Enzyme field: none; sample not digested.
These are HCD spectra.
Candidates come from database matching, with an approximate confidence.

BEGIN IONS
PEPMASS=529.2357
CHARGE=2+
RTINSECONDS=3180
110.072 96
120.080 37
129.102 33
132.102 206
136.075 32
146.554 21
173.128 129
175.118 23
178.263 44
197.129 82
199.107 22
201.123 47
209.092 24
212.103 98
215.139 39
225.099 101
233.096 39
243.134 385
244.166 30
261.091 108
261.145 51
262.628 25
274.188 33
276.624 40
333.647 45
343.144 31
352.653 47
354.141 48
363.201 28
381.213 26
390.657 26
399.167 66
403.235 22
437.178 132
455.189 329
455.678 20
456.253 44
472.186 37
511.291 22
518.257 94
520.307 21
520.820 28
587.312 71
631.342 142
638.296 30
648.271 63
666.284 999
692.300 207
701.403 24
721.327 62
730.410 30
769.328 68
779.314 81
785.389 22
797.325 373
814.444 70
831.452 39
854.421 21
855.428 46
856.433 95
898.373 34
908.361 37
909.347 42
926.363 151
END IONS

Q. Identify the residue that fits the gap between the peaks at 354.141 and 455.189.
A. The distance between the peaks is 101.048, which fits the residue mass of threonine (T), 101.048.

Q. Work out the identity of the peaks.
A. 132.10 (y1) | 261.15 (y2) | 225.10 (b2) | 354.14 (b3) | 455.19 (b4) | 276.62 (b5²⁺) | 666.28 (b6) | 333.65 (b6²⁺) | 797.33 (b7) | 399.17 (b7²⁺) | 926.36 (b8) | 243.13 (y2-H2O) | 437.18 (b4-H2O) | 648.27 (b6-H2O) | 779.31 (b7-H2O) | 390.66 (b7-NH3²⁺) | 908.36 (b8-H2O) | 909.35 (b8-NH3) | 769.33 (a7) | 898.37 (a8) | 199.11 (internal-TP) | 212.10 (internal-PN) | 233.10 (internal-ME-CO) | 261.09 (internal-ME) | 343.14 (internal-PNM) | 472.19 (internal-PNME) | 110.07 (H immonium)

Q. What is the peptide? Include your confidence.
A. HSETPNMEL
Confidence: 0.99